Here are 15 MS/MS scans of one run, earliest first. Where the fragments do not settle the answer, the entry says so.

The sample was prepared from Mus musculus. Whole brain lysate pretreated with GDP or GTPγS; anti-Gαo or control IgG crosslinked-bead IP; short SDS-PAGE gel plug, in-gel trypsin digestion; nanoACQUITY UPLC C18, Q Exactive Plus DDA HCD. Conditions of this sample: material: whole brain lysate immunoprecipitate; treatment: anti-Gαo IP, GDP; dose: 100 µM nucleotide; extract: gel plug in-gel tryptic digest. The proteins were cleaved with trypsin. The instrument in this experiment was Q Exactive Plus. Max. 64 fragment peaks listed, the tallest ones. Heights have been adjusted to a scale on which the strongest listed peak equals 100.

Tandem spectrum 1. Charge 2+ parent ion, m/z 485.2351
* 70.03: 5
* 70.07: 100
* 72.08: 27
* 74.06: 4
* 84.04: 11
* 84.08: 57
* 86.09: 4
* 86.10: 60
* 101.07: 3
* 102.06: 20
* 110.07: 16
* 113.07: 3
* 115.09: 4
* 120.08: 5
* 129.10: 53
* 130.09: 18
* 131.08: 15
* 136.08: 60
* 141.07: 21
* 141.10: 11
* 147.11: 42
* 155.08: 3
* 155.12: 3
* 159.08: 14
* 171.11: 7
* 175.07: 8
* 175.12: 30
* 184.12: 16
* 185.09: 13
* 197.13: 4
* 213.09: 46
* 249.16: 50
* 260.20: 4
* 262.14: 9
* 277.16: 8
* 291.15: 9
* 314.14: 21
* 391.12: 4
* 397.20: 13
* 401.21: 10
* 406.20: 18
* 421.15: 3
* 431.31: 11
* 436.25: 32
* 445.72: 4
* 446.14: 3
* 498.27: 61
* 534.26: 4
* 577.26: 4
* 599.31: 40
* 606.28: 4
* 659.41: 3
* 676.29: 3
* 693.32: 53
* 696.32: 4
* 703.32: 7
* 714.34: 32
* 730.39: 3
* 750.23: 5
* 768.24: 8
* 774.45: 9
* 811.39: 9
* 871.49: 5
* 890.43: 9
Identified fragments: 175.12 is y(1), 401.21 is y(3), 498.27 is y(4), 599.31 is y(5), 714.34 is y(6), 811.39 is y(7), 406.20 is y(7)^2+, 159.08 is b(2), 291.15 is y(5)-H2O^2+, 696.32 is y(6)-H2O, 397.20 is y(7)-H2O^2+, 141.07 is b(2)-H2O, 131.08 is a(2), 314.14 is int PDT, 70.07 is immonium P, 74.06 is immonium T, 84.04 is immonium E-H2O, 102.06 is immonium E
Best hit: ASPDTPPER (0.99)

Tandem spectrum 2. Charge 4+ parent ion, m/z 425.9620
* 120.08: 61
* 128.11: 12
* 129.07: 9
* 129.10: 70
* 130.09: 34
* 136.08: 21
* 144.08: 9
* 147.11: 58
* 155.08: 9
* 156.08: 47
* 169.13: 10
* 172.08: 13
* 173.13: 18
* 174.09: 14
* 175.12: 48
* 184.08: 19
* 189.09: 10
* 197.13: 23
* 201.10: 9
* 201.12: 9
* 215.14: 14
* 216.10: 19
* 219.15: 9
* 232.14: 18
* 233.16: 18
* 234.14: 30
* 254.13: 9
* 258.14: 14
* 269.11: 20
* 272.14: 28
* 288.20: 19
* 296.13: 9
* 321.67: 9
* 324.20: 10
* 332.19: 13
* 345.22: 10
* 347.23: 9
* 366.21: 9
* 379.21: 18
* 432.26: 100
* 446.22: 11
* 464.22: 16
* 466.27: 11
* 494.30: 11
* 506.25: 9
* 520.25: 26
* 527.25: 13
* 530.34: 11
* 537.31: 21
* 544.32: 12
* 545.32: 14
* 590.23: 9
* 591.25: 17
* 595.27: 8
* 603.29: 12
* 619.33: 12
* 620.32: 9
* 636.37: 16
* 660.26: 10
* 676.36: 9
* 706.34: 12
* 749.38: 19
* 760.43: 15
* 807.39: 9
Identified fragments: 147.11 is y(1), 530.34 is y(4), 760.43 is y(6), 129.10 is y(1)-H2O, 130.09 is y(1)-NH3
Best hit: IMHDEVSETENIRK (0.60)

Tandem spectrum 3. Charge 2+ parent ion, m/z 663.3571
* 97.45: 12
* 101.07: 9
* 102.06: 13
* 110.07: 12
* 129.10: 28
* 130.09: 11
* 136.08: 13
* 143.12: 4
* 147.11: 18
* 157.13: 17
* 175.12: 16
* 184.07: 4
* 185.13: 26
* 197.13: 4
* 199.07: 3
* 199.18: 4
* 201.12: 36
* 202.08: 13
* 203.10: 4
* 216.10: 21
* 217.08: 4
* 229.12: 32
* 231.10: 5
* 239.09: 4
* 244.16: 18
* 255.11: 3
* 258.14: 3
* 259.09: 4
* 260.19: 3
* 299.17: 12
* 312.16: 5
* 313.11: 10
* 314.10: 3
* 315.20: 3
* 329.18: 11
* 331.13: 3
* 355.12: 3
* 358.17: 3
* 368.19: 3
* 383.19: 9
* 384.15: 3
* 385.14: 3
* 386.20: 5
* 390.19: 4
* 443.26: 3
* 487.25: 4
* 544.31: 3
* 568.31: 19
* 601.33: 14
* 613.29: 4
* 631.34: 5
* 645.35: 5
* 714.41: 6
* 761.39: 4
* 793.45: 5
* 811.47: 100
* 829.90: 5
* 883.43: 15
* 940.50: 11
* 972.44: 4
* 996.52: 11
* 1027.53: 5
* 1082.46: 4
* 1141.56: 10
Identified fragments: 147.11 is y(1), 244.16 is y(2), 315.20 is y(3), 443.26 is y(4), 544.31 is y(5), 601.33 is y(6), 714.41 is y(7), 811.47 is y(8), 940.50 is y(9), 1027.53 is y(10), 1141.56 is y(11), 185.13 is b(2), 299.17 is b(3), 386.20 is b(4), 129.10 is y(1)-H2O, 130.09 is y(1)-NH3, 793.45 is y(8)-H2O, 368.19 is b(4)-H2O, 157.13 is a(2), 184.07 is int NS-H2O, 199.07 is int SE-H2O, 202.08 is int NS, 217.08 is int SE, 313.11 is int NSE-H2O, 331.13 is int NSE, 358.17 is int GTQA, 568.31 is int PIGTQA, 101.07 is immonium Q, 102.06 is immonium E
Best hit: LANSEPIGTQAPK (0.99)

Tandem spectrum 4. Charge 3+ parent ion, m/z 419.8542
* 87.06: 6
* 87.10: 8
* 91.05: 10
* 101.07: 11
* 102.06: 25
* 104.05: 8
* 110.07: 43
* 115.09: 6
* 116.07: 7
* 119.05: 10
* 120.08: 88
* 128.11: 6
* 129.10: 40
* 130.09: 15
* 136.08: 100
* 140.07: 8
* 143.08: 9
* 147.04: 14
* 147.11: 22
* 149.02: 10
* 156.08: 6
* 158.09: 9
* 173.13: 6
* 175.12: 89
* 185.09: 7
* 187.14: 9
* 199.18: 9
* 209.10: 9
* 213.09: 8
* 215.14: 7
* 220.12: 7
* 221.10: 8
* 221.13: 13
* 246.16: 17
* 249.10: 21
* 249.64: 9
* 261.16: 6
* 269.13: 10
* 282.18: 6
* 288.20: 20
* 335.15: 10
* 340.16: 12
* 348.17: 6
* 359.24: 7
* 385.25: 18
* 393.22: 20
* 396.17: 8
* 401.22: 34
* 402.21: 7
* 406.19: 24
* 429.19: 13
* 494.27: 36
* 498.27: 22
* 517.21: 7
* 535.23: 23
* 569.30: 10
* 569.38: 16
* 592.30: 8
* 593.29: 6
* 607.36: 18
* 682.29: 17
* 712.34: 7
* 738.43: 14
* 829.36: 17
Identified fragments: 175.12 is y(1), 335.15 is y(2), 406.19 is y(3), 535.23 is y(4), 682.29 is y(5), 829.36 is y(6), 429.19 is b(3), 158.09 is y(1)-NH3, 517.21 is y(4)-H2O, 101.07 is immonium Q, 102.06 is immonium E, 110.07 is immonium H, 120.08 is immonium F, 136.08 is immonium Y
Best hit: YQHFFEAC(cam)R (0.99)

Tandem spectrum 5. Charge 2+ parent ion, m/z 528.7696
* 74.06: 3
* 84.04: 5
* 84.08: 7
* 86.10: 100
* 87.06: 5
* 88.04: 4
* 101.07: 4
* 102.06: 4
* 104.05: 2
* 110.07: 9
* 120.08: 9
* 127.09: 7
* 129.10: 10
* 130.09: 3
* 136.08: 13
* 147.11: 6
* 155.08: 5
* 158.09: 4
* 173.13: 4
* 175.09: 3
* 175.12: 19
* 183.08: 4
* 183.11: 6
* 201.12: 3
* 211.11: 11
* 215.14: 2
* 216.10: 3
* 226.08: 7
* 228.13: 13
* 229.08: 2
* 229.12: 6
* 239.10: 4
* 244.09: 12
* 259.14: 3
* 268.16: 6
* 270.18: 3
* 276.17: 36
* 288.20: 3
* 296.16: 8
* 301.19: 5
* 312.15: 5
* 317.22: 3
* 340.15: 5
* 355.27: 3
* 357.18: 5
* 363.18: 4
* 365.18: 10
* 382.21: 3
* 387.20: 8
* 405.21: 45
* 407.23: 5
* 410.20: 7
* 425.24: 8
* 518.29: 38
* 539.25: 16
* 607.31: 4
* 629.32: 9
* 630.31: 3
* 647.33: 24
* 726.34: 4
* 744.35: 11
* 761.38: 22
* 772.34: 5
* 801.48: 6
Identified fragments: 175.12 is y(1), 276.17 is y(2), 405.21 is y(3), 518.29 is y(4), 647.33 is y(5), 761.38 is y(6), 183.08 is b(2), 296.16 is b(3), 410.20 is b(4), 539.25 is b(5), 158.09 is y(1)-NH3, 259.14 is y(2)-NH3, 387.20 is y(3)-H2O, 629.32 is y(5)-H2O, 630.31 is y(5)-NH3, 744.35 is y(6)-NH3, 84.04 is a(1), 155.08 is a(2), 268.16 is a(3), 382.21 is a(4), 216.10 is int NE-CO, 226.08 is int NE-H2O, 228.13 is int LN, 244.09 is int NE, 357.18 is int LNE, 74.06 is immonium T, 86.10 is immonium L/I, 87.06 is immonium N, 101.07 is immonium Q, 102.06 is immonium E
Best hit: (pyro)-QALNEIETR (0.99)

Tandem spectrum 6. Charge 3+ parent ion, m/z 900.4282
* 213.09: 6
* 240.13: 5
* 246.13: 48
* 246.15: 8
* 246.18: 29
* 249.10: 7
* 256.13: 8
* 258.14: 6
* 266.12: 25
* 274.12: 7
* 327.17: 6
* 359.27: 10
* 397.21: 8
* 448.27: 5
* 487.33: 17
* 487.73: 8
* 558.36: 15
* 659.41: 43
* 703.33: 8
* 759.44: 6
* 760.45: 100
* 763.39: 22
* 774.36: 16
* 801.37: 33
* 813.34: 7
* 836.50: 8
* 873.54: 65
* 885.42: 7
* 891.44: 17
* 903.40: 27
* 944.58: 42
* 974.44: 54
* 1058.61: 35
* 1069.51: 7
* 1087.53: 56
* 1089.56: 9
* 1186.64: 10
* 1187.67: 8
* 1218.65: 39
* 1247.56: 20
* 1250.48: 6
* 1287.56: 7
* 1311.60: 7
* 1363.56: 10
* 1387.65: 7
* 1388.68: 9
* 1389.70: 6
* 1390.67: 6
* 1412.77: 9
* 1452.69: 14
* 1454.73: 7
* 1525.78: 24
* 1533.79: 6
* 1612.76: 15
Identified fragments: 246.18 is y(2), 359.27 is y(3), 487.33 is y(4), 558.36 is y(5), 659.41 is y(6), 760.45 is y(7), 873.54 is y(8), 944.58 is y(9), 1058.61 is y(10), 1218.65 is y(11), 1452.69 is y(13), 1612.76 is y(14), 703.33 is b(6), 774.36 is b(7), 903.40 is b(8), 974.44 is b(9), 487.73 is b(9)^2+, 1087.53 is b(10), 1247.56 is b(11), 1069.51 is b(10)-H2O, 246.13 is int IC(cam)-CO, 274.12 is int IC(cam)
Best hit: KKTDDDAEAIC(cam)SM(ox)C(cam)NALTTAQIVK (0.99)

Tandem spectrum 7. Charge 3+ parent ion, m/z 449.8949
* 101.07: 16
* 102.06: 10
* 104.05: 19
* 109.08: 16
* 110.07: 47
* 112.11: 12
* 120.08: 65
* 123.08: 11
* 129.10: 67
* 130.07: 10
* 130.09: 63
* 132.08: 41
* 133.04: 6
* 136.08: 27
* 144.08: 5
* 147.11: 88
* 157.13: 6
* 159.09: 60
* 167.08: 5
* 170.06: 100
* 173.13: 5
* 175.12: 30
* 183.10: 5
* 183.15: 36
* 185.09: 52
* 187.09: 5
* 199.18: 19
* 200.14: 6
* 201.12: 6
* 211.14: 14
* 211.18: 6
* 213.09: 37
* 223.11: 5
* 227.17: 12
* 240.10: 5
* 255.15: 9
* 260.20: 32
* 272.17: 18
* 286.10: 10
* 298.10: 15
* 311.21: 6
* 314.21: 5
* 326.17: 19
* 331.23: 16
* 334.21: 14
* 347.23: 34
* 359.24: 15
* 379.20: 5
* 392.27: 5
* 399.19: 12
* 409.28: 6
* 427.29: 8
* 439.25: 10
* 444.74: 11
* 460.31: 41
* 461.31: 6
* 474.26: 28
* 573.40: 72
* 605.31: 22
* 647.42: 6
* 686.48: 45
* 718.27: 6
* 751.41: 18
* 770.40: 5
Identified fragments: 147.11 is y(1), 260.20 is y(2), 331.23 is y(3), 751.41 is y(6), 444.74 is y(7)^2+, 129.10 is y(1)-H2O, 130.09 is y(1)-NH3, 314.21 is y(3)-NH3, 427.29 is y(4)-NH3, 272.17 is a(2), 110.07 is immonium H, 120.08 is immonium F, 133.04 is immonium C(cam), 159.09 is immonium W
Best hit: WIC(cam)HC(cam)FLALK (0.99)

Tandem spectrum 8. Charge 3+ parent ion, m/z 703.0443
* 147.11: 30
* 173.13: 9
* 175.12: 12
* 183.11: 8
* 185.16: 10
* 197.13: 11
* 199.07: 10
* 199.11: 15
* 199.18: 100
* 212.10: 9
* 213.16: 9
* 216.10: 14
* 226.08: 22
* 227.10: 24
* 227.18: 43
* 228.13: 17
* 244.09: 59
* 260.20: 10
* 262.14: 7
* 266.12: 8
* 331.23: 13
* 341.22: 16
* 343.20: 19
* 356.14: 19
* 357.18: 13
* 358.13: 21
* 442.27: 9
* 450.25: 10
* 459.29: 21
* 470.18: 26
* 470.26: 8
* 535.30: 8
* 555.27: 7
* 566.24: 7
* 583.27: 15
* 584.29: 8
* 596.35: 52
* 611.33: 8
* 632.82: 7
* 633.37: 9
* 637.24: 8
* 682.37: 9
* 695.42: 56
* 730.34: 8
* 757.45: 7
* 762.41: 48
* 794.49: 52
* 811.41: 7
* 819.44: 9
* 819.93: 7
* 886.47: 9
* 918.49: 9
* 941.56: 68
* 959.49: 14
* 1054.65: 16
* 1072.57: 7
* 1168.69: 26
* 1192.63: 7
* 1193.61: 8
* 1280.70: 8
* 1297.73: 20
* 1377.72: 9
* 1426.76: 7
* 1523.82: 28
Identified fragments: 147.11 is y(1), 260.20 is y(2), 331.23 is y(3), 459.29 is y(4), 596.35 is y(5), 695.42 is y(6), 794.49 is y(7), 941.56 is y(8), 1168.69 is y(10), 1297.73 is y(11), 1426.76 is y(12), 1523.82 is y(13), 762.41 is y(13)^2+, 819.44 is y(14)^2+, 227.18 is b(2), 341.22 is b(3), 470.26 is b(4), 442.27 is y(4)-NH3, 1280.70 is y(11)-NH3, 199.18 is a(2), 199.11 is int PE-CO, 212.10 is int NP, 216.10 is int NE-CO, 226.08 is int NE-H2O, 227.10 is int PE, 228.13 is int LN, 244.09 is int NE, 266.12 is int HQ, 356.14 is int PEE, 357.18 is int LNE, 358.13 is int NEN, 450.25 is int HQAI, 583.27 is int PEENL, 730.34 is int PEENLF
Best hit: ILNENPEENLFVVHQAIK (0.99)

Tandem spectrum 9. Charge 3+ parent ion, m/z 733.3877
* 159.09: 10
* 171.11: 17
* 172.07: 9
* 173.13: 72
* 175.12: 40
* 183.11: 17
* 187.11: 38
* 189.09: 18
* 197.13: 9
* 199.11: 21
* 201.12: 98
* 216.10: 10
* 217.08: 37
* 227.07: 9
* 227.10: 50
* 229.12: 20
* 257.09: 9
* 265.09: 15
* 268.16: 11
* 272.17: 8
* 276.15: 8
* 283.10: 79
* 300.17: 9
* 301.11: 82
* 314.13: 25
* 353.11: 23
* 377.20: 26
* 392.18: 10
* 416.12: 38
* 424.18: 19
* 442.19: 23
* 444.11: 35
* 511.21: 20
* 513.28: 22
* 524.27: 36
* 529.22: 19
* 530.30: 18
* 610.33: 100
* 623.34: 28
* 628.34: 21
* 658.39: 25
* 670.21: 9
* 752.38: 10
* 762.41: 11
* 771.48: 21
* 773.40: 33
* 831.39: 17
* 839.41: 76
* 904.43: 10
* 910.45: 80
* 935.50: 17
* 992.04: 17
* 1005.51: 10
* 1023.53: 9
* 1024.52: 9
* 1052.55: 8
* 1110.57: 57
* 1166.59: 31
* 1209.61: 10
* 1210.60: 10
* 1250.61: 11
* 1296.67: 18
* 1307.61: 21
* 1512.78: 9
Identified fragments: 175.12 is y(1), 530.30 is y(4), 658.39 is y(5), 771.48 is y(6), 217.08 is b(2), 513.28 is y(4)-NH3, 189.09 is a(2)
Best hit: SELDQLRQEAEQLKNQIR (0.90)

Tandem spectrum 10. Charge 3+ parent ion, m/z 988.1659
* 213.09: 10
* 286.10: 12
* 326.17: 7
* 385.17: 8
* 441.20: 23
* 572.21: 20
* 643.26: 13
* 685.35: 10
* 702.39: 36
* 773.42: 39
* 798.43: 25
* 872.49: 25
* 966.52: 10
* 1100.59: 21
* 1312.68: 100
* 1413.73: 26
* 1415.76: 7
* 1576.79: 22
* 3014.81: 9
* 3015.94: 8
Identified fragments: 702.39 is y(6), 773.42 is y(7), 872.49 is y(8), 1312.68 is y(12), 1413.73 is y(13), 1576.79 is y(14), 685.35 is b(6), 798.43 is b(7), 966.52 is b(9)-H2O, 213.09 is int PD, 326.17 is int PDI, 441.20 is int PDID
Best hit: VSQQELLSVSESVYTPDIDVATAQINR (0.90)

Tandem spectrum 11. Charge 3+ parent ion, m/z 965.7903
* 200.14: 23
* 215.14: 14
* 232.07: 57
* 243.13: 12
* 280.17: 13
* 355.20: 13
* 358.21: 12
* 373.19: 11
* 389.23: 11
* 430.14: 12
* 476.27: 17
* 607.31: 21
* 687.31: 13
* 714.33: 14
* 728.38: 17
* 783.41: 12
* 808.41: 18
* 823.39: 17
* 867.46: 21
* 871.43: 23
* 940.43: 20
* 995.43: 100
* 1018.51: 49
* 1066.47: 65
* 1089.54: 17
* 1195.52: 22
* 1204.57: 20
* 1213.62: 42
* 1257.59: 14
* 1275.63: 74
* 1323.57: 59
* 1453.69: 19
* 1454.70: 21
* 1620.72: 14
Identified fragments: 476.27 is y(4), 607.31 is y(5), 823.39 is y(7), 995.43 is y(9), 1066.47 is y(10), 1195.52 is y(11), 1323.57 is y(13), 1620.72 is y(16), 871.43 is b(7), 1018.51 is b(8), 1089.54 is b(9), 1204.57 is b(10), 1275.63 is b(11), 1257.59 is b(11)-H2O, 215.14 is int EL-CO, 243.13 is int EL
Best hit: KEELEELFADAPSLGAEAGDTDMSIEK (0.90)

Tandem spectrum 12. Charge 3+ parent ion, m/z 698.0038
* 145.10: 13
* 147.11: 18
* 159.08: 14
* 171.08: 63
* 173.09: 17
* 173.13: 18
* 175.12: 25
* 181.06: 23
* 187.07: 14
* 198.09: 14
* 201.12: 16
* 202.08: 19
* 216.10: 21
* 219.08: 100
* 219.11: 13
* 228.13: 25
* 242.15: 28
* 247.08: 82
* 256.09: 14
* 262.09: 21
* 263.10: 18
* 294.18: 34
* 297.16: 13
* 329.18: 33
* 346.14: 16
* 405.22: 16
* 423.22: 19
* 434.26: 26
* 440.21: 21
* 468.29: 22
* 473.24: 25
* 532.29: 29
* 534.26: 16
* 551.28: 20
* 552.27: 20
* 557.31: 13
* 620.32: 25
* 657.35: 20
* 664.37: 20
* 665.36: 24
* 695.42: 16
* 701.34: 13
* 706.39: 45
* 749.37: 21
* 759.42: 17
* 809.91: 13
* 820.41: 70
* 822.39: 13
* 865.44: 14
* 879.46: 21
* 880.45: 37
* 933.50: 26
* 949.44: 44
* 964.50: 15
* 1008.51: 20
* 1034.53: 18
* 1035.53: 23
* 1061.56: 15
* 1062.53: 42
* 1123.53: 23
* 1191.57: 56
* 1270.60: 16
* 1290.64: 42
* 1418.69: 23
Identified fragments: 175.12 is y(1), 434.26 is y(3), 620.32 is y(5), 749.37 is y(6), 820.41 is y(7), 949.44 is y(8), 1062.53 is y(9), 1191.57 is y(10), 1290.64 is y(11), 1418.69 is y(12), 809.91 is y(14)^2+, 247.08 is b(2), 346.14 is b(3), 701.34 is y(12)-NH3^2+, 219.08 is a(2), 329.18 is int QSI
Best hit: DMVQSIQVELEAEADKMR (0.99)

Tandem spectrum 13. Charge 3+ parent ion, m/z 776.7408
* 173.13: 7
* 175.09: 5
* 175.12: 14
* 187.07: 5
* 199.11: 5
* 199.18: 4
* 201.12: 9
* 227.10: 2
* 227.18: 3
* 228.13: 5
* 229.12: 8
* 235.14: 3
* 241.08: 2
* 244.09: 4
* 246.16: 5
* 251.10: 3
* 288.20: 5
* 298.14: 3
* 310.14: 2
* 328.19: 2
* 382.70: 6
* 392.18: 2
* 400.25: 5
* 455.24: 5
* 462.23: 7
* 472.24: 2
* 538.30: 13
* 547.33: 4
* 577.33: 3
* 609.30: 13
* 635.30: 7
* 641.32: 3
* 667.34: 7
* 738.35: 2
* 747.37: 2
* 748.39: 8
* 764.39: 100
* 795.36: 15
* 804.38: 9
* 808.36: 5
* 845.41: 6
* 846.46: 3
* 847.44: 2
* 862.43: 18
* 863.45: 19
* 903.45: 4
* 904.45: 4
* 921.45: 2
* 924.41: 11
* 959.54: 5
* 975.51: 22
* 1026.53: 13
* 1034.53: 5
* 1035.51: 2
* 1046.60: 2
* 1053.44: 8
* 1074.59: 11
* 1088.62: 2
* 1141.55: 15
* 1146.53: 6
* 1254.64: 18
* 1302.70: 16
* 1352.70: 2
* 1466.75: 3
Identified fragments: 175.12 is y(1), 538.30 is y(4), 667.34 is y(5), 764.39 is y(6), 382.70 is y(6)^2+, 863.45 is y(7), 1026.53 is y(8), 1141.55 is y(9), 1254.64 is y(10), 472.24 is b(4), 635.30 is b(5), 748.39 is b(6), 862.43 is b(7), 975.51 is b(8), 1074.59 is b(9), 1302.70 is b(11), 747.37 is y(6)-NH3, 1034.53 is y(17)-NH3^2+, 227.10 is b(2)-NH3, 845.41 is b(7)-NH3, 173.13 is int TV-CO, 201.12 is int TV, 228.13 is int LN, 229.12 is int EV, 328.19 is int VLD, 392.18 is int EVY
Best hit: KDEVYLNLVLDYVPETVYR (0.99)

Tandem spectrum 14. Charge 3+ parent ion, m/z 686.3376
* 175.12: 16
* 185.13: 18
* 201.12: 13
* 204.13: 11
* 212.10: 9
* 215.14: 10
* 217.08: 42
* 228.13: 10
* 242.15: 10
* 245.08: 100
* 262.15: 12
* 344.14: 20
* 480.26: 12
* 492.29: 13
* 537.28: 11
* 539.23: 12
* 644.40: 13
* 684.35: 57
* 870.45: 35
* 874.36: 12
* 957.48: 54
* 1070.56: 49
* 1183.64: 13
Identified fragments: 175.12 is y(1), 262.15 is y(2), 537.28 is y(4), 684.35 is y(5), 870.45 is y(7), 957.48 is y(8), 1070.56 is y(9), 1183.64 is y(10), 245.08 is b(2), 344.14 is b(3), 874.36 is b(8), 217.08 is a(2), 201.12 is int LS, 228.13 is int NL
Best hit: DEVMGDNLLLSSVFQFSR (0.99)

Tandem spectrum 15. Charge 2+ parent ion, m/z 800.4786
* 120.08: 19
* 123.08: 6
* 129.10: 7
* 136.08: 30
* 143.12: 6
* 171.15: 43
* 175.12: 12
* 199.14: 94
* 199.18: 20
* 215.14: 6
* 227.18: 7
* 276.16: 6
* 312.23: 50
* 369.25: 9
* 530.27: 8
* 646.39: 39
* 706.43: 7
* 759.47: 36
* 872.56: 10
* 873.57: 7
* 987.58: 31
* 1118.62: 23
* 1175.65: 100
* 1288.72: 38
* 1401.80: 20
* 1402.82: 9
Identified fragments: 175.12 is y(1), 276.16 is y(2), 646.39 is y(6), 759.47 is y(7), 872.56 is y(8), 987.58 is y(9), 1118.62 is y(10), 1175.65 is y(11), 1288.72 is y(12), 1401.80 is y(13), 199.14 is b(2), 312.23 is b(3), 171.15 is a(2), 199.18 is int LL-CO, 227.18 is int LL
Best hit: VVLLGMDILSALVTR (0.99)